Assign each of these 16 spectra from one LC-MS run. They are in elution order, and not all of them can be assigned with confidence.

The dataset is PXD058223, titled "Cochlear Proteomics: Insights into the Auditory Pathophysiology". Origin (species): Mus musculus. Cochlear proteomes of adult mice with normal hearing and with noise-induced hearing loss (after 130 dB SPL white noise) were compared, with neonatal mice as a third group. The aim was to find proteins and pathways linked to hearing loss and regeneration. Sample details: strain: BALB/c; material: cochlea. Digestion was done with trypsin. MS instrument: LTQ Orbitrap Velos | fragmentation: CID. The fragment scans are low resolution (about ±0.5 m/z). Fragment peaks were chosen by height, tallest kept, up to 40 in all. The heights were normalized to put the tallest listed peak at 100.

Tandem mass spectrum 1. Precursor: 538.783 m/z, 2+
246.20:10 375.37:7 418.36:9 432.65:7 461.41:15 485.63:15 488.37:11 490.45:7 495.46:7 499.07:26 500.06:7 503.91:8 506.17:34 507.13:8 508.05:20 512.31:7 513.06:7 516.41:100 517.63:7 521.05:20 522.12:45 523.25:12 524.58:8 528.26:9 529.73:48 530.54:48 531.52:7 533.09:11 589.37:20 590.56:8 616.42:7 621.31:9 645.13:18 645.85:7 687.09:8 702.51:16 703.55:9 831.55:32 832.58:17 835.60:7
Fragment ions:
246.20  b(2) or y(2)
375.37  b(3)
461.41  y(4)
488.37  b(4)
529.73  parent-H2O++
589.37  y(5)
590.56  y(5) M+1
616.42  b(5)
702.51  y(6)
831.55  y(7)
832.58  y(7) M+1
Putative peptide: (cam)-TSEIQSQVK (65%)

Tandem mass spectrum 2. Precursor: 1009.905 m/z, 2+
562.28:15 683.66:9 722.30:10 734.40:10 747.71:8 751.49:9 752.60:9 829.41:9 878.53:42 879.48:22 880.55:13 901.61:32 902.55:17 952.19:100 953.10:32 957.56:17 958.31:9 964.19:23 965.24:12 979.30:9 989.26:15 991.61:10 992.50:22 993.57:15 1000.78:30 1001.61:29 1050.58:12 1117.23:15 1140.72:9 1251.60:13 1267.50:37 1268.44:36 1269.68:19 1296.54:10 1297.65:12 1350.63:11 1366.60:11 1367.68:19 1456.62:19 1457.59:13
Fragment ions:
562.28  y(5)
722.30  y(6)
734.40  b(6)-NH3
751.49  b(6)
878.53  y(7)
879.48  y(7) M+1
901.61  y(15)++
952.19  y(16)++
1000.78  parent-H2O++
1050.58  y(9)
1267.50  y(11)
1268.44  y(11) M+1
1296.54  b(11)
1366.60  y(12)
1456.62  b(12)
1457.59  b(12) M+1
Putative peptide: DTFC(cam)QVGC(cam)GDRC(cam)PSC(cam)AK isolated at M+1 (99%)
Mods: carbamidomethylation on C4, carbamidomethylation on C8, carbamidomethylation on C12 and carbamidomethylation on C15; Formula: C78H124N26O29S4; Bond coverage: 8 of 16; Order not fixed by the main ion series: F3-Q5, G7-C8, G9-D10, P13-K17

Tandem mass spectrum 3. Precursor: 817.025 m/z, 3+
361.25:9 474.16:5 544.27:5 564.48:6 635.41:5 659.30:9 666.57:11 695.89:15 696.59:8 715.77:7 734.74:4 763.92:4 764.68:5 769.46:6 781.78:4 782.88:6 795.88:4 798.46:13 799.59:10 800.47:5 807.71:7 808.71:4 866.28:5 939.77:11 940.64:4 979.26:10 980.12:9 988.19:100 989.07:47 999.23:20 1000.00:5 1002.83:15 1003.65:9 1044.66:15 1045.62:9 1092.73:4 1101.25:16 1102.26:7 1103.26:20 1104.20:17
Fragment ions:
361.25  b(3)
474.16  b(4)
659.30  y(16)+++
782.88  b(13)++
939.77  y(15)++
988.19  y(16)++
999.23  y(8)
1044.66  y(17)++
1101.25  y(18)++
1103.26  b(18)++
Putative peptide: SC(cam)ILPHNC(cam)GC(cam)YSDGKYYEPK isolated at M+1 (85%); else SC(cam)ILPHN(deam)C(cam)GC(cam)YSDGKYYEPK (5%)
The extra dalton could be deamidation or an isotope peak.
Mods: carbamidomethylation on C2, carbamidomethylation on C8 and carbamidomethylation on C10; Formula: C105H154N28O34S3; Bond coverage: 7 of 19; Order not fixed by the main ion series: S1-C2, H6-S12, G14-E18, P19-K20

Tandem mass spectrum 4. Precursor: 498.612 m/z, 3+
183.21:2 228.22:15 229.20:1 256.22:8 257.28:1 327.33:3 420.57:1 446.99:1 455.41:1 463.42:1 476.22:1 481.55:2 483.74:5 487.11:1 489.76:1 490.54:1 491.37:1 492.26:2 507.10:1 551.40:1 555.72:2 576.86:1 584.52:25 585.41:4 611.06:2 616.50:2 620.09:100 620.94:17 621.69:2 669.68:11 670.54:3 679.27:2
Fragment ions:
228.22  a(2)
256.22  b(2)
327.33  b(3)
584.52  y(4) or y(11)++
620.09  y(12)++
669.68  y(13)++
Putative peptide: (cam)-VVAGVATALAHKYH (65%)

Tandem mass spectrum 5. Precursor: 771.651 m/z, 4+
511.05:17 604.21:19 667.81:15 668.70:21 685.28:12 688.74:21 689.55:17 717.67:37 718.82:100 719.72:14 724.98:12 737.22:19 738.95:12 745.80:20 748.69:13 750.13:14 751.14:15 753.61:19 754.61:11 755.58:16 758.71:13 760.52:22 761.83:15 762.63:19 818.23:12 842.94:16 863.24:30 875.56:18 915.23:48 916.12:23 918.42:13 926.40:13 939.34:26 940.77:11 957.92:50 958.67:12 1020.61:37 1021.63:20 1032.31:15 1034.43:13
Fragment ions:
511.05  y(10)++
724.98  y(14)++
753.61  b(14)++
760.52  y(8)
818.23  b(15)++
915.23  y(26)+++
918.42  y(17)++ or b(26)+++
939.34  b(18)++
957.92  y(27)+++
1020.61  y(10)
1021.63  y(10) M+1
1032.31  b(19)++
Putative peptide: VIKGVEVTVGHEQEEGGKWPYAGTAEAIK isolated at M+1 (65%); else VIKGVEVTVGHEQ(deam)EEGGKWPYAGTAEAIK (15%)
The extra dalton could be deamidation or an isotope peak.

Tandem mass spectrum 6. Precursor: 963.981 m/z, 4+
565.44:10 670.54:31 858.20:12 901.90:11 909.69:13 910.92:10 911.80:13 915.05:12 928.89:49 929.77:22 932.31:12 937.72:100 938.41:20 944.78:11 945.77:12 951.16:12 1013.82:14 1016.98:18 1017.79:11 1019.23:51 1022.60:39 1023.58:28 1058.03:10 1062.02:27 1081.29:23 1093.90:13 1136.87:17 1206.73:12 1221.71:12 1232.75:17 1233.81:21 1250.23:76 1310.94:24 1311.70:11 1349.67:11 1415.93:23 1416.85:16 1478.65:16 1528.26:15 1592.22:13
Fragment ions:
670.54  y(6)
909.69  b(9)
1022.60  b(10)
1023.58  b(10) M+1
1058.03  b(20)++
1232.75  b(12)
1250.23  b(23)++ or b(34)+++
1349.67  b(25)++
1478.65  b(27)++
1528.26  b(28)++
1592.22  b(29)++
Putative peptide: KGSPDQPQALPLPEQAQEQAQEQAQEQ(deam)VQPKPLES (10%); else KGSPDQPQALPLPEQAQ(deam)EQAQEQAQEQVQPKPLES (10%); else KGSPDQPQALPLPEQ(deam)AQEQAQEQAQEQVQPKPLES (10%); else KGSPDQPQALPLPEQAQEQ(deam)AQEQAQEQVQPKPLES (10%)
These differ only in where the modification sits.

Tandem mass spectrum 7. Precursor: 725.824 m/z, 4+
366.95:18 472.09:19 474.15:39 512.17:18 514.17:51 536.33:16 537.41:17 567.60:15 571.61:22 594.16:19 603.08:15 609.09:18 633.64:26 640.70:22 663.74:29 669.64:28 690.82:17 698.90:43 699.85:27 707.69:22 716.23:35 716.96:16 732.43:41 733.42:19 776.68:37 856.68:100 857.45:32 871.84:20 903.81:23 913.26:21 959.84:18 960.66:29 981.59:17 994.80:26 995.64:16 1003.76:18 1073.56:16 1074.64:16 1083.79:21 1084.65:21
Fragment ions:
366.95  y(6)++
536.33  b(4) or y(4)
537.41  b(8)++
609.09  y(15)+++
669.64  b(16)+++
732.43  y(6)
733.42  y(6) M+1
776.68  y(13)++
856.68  y(14)++
903.81  b(14)++ or y(15)-H2O++
913.26  y(15)++
959.84  b(15)++
1003.76  b(16)++
1073.56  b(8)
1083.79  b(17)++
Putative peptide: VWLHC(cam)ETFIC(cam)DSEKLSC(cam)PVNC(cam)DK isolated at M+3 (50%); else VWLHC(cam)ETFIC(cam)DSEKLSC(cam)PVN(deam)C(cam)DK isolated at M+2 (40%)
The extra dalton could be deamidation or an isotope peak.

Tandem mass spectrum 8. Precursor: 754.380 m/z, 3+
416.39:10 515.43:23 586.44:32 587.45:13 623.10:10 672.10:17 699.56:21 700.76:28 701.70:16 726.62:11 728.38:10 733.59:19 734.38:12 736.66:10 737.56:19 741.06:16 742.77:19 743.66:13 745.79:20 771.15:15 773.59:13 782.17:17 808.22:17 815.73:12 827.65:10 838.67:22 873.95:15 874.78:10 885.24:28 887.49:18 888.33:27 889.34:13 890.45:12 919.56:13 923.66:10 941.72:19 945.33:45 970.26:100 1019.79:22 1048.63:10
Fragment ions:
416.39  y(4)
515.43  y(5)
586.44  y(6)
587.45  y(6) M+1
623.10  y(12)++
672.10  b(12)++
699.56  y(7)
700.76  b(13)++ or y(13)++
782.17  b(14)++
838.67  b(15)++
873.95  b(16)++
887.49  y(16)++
919.56  y(9)
923.66  b(17)++
945.33  y(17)++
1048.63  y(10)
Putative peptide: SN(deam)GLDC(cam)VNRPVEGYLAVAAVR (55%); else SNGLDC(cam)VN(deam)RPVEGYLAVAAVR (40%)
These differ only in where the modification sits.

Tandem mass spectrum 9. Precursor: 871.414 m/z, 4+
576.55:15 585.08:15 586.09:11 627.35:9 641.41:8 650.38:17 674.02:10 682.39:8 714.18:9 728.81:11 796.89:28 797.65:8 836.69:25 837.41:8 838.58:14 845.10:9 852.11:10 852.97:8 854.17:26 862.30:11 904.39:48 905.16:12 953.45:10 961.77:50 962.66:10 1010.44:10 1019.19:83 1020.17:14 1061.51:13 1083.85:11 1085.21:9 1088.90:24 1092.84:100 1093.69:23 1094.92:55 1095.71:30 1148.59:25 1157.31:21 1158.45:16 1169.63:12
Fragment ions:
627.35  y(5)
837.41  y(7)
904.39  y(17)++
961.77  y(18)++
1019.19  y(19)++
1061.51  y(10)-H2O or y(29)+++
1092.84  y(20)++
1094.92  y(30)+++
1157.31  y(21)++
1169.63  b(11)
Putative peptide: SIVNNGHSFNVEFDDSQDNAVLKGGPLSDSYR isolated at M+1 (35%); else SIVNNGHSFNVEFDDSQDN(deam)AVLKGGPLSDSYR (25%); else SIVNNGHSFNVEFDDSQ(deam)DNAVLKGGPLSDSYR (5%)

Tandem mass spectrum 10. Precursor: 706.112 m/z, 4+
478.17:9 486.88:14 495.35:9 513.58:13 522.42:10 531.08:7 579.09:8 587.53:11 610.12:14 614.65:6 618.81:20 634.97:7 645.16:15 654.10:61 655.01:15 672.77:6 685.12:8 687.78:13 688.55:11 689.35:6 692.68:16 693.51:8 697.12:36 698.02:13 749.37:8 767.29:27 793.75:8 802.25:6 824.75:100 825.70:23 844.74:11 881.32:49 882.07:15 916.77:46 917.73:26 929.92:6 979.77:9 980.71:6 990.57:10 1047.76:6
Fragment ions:
495.35  b(8)++
531.08  b(9)++
587.53  b(10)++
618.81  y(10)++
767.29  y(6)-NH3 or y(13)++
793.75  b(14)++
824.75  y(14)++
881.32  y(15)++
916.77  y(16)++
990.57  y(17)++
1047.76  y(18)++
Putative peptide: QKEVNENFAIDLIAQQPVN(deam)EVEHR (30%); else QKEVNENFAIDLIAQ(deam)QPVNEVEHR (25%); else QKEVNENFAIDLIAQQ(deam)PVNEVEHR (20%)
These differ only in where the modification sits.

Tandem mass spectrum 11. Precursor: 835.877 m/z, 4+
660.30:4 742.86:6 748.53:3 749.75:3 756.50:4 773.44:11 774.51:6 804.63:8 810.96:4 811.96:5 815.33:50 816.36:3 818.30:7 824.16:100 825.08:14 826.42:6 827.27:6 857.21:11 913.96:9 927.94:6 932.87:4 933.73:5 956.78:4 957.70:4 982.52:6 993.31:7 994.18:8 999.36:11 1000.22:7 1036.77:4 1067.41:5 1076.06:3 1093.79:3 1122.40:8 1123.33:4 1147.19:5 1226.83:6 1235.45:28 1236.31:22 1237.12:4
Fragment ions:
660.30  b(5)
773.44  b(6)
774.51  b(6) M+1
804.63  y(6)
824.16  y(20)+++
857.21  y(21)+++
999.36  y(25)+++
1235.45  y(20)++
Putative peptide: (cam)-C(cam)QQEGLVPEGSADEERDHWQQFYFLSK (25%); else C(cam)QQE(cam)GLVPEGSADEERDHWQQFYFLSK (5%)
These differ only in where the modification sits.

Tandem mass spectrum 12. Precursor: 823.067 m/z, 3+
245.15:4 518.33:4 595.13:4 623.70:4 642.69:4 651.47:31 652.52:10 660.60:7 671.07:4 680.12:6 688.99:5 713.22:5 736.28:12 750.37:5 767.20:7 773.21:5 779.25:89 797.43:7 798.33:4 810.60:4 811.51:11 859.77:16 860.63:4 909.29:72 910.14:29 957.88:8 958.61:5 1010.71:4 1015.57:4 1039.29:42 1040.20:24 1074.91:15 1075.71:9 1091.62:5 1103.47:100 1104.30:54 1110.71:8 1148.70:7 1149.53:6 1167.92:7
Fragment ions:
245.15  y(2)-H2O
595.13  b(11)-H2O++
651.47  y(5)
652.52  y(5) M+1
660.60  b(12)++
680.12  b(13)-H2O++
688.99  b(13)++
750.37  y(6)
810.60  y(14)++
859.77  b(15)++
909.29  b(16)++
957.88  b(17)++
1039.29  b(18)++
1091.62  y(8)
1103.47  b(19)++
1148.70  y(9)
1149.53  y(9) M+1
1167.92  b(20)++
Putative peptide: TFFAHFPLGSTLGFH(cam)VPYQED (20%); else (cam)-TFFAHFPLGSTLGFHVPYQED (10%); else TFFAH(cam)FPLGSTLGFHVPYQED (5%)
These differ only in where the modification sits.

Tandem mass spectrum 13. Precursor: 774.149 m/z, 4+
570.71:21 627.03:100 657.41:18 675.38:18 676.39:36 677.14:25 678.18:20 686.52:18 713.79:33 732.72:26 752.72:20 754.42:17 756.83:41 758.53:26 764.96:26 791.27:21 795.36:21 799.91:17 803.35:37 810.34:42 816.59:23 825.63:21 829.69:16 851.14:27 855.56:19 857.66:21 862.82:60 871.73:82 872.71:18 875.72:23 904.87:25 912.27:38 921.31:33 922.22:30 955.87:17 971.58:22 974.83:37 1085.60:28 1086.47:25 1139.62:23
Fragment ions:
570.71  b(10)++
627.03  b(11)++
676.39  b(12)++
758.53  y(6)
855.56  y(7)
871.73  y(16)++
921.31  y(17)++
955.87  b(18)++
1085.60  y(9)
1139.62  b(10)
Putative peptide: NIILEEGKEILVGDVGQ(deam)TVDDPYTTFVK (60%); else N(deam)IILEEGKEILVGDVGQTVDDPYTTFVK (5%)
These differ only in where the modification sits.

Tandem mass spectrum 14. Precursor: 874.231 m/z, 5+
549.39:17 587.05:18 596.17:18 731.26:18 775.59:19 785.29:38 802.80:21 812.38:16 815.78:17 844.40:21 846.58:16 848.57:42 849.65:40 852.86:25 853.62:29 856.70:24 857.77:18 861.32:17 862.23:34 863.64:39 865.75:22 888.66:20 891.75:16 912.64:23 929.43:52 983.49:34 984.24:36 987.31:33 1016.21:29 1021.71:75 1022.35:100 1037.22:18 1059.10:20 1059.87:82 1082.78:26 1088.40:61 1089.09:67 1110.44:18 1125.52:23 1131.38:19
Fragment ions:
549.39  b(5)
775.59  b(7)
888.66  b(8)
983.49  y(25)+++
1021.71  y(26)+++
1088.40  y(28)+++
Putative peptide: SGYKIPELSQSLDYIQVMTYDLHDPKDGYTGENSPLYK isolated at M+2 (50%); else SGYKIPELSQSLDYIQVMTYDLHDPKDGYTGEN(deam)SPLYK isolated at M+1 (15%); else SGYKIPELSQ(deam)SLDYIQVMTYDLHDPKDGYTGENSPLYK isolated at M+1 (5%)
The extra dalton could be deamidation or an isotope peak.

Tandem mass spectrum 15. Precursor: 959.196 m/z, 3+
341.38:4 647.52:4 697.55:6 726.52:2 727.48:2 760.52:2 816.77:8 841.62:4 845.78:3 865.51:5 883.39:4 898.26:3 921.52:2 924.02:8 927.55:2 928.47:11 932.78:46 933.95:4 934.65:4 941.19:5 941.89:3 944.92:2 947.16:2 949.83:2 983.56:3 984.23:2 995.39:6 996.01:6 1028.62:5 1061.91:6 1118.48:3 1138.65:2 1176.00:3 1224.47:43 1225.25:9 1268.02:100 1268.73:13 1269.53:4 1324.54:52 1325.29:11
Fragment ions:
341.38  b(3)
697.55  y(6)
816.77  y(22)+++
883.39  y(24)+++
983.56  y(17)++
1061.91  y(19)++
1118.48  y(20)++
1176.00  y(21)++
1224.47  y(22)++
1268.02  y(23)++
1268.73  b(12)
1324.54  y(24)++
Putative peptide: NLISPDLGVVFLNVPENLKDPEPNIK isolated at M+1 (35%); else NLISPDLGVVFLNVPENLKDPEPN(deam)IK (30%); else NLISPDLGVVFLNVPEN(deam)LKDPEPNIK (10%); else NLISPDLGVVFLN(deam)VPENLKDPEPNIK (10%)

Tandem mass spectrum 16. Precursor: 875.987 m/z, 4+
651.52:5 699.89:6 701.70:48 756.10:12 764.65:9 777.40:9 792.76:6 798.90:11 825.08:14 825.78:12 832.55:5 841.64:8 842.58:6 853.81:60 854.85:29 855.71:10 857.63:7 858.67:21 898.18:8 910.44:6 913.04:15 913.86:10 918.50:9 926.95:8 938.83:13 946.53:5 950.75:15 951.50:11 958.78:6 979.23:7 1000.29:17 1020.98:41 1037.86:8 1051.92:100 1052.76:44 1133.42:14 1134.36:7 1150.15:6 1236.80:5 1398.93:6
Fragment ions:
651.52  b(6)
701.70  y(21)+++
756.10  y(22)+++
764.65  b(7)
825.08  y(16)++
841.64  y(24)+++ or b(15)++
853.81  y(17)++
898.18  b(16)++
913.04  y(26)+++
926.95  b(17)++
938.83  y(19)++
950.75  y(27)+++ or a(9)
1020.98  y(29)+++
1051.92  y(21)++
1133.42  y(22)++
1236.80  y(12)-H2O
1398.93  b(12)
Putative peptide: LLDVPILLTEQYPEGLGPTVPELGAQGIRPVSK isolated at M+1 (30%); else LLDVPILLTEQYPEGLGPTVPELGAQ(deam)GIRPVSK (20%); else LLDVPILLTEQ(deam)YPEGLGPTVPELGAQGIRPVSK (15%)